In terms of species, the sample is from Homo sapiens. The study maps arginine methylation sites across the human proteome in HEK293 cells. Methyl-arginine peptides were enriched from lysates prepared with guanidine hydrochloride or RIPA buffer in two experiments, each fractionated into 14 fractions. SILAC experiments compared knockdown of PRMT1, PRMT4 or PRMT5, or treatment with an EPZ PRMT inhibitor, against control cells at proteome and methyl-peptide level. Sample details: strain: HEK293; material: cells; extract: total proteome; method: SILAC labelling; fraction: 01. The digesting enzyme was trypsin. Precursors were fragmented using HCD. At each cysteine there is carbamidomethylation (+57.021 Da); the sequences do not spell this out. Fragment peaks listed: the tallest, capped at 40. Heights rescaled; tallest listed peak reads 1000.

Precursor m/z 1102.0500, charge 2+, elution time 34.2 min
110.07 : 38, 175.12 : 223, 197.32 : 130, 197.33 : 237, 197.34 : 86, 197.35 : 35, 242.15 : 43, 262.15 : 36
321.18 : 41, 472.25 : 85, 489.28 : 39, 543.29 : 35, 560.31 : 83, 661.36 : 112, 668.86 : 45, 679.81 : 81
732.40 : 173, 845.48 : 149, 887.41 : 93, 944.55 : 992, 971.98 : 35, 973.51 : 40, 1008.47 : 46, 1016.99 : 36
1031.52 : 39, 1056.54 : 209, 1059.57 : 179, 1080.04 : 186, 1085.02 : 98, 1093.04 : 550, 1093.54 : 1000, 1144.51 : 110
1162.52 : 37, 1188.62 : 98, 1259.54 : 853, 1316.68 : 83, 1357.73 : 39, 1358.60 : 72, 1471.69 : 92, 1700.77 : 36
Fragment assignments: 175.12 -> y1 | 262.15 -> y2 | 489.28 -> y4 | 560.31 -> y5 | 661.36 -> y6 | 732.40 -> y7 | 845.48 -> y8 | 944.55 -> y9 | 1059.57 -> y10 | 1188.62 -> y11 | 1316.68 -> y12 | 1016.99 -> y19++ | 242.15 -> b3 | 887.41 -> b9 | 1144.51 -> b11 | 1259.54 -> b12 | 1358.60 -> b13 | 679.81 -> b13++ | 1471.69 -> b14 | 472.25 -> y4-NH3 | 543.29 -> y5-NH3 | 1008.47 -> y19-NH3++ | 1093.04 -> prec-H2O++ | 1093.54 -> prec-NH3++
Putative IDs:
- AVAAGNSCRQEDVIATANLSR - 99%
Molecular formula: C88H151N31O33S | Monoisotopic mass: 2202.0811 Da | Backbone bonds with an ion: 13 of 20